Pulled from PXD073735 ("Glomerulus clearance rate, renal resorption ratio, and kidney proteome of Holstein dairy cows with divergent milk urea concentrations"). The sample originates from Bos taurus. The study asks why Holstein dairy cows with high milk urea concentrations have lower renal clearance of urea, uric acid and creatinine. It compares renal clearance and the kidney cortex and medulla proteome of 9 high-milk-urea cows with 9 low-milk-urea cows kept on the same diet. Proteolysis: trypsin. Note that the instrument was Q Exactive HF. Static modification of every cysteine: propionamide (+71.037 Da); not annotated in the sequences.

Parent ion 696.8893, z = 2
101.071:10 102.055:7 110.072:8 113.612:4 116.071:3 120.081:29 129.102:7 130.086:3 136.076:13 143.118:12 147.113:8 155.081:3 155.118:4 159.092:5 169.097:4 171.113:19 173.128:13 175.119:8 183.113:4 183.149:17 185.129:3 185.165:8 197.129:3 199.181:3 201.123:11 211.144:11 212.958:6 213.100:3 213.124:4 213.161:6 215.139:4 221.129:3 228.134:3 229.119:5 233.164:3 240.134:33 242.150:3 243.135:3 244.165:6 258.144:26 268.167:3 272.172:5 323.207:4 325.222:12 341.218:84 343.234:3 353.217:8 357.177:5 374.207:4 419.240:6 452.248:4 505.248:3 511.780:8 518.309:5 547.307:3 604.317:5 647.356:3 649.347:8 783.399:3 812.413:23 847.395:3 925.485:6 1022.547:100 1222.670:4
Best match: GLSIPIYMVFPR
Match confidence: 0.99
Other candidates: none found
Formula: C67H105N15O15S; Precursor mass error: +0.4 ppm; Explained intensity: 60%; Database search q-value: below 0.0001; Protein match: Vacuolar protein sorting-associated protein 26C (VPS26C, A0AAA9TER0); Protein positions: 245-256; Observed mass: 1391.764 Da; Order taken from the database: G1-L2
Interpreted peaks:
  175.119 y1
  272.172 y2
  419.240 y3
  518.309 y4
  649.347 y5
  812.413 y6
  925.485 y7
  1022.547 y8
  511.780 y8^2
  1222.670 y10
  171.113 b2
  258.144 b3
  240.134 b3-H2O
  353.217 b4-H2O
  143.118 a2
  173.128 int LS-CO
  183.113 int LS-H2O
  183.149 int IP-CO
  201.123 int LS
  211.144 int IP
  374.207 int PIY
  505.248 int PIYM
  604.317 int PIYMV
  120.081 imm(F)
  136.076 imm(Y)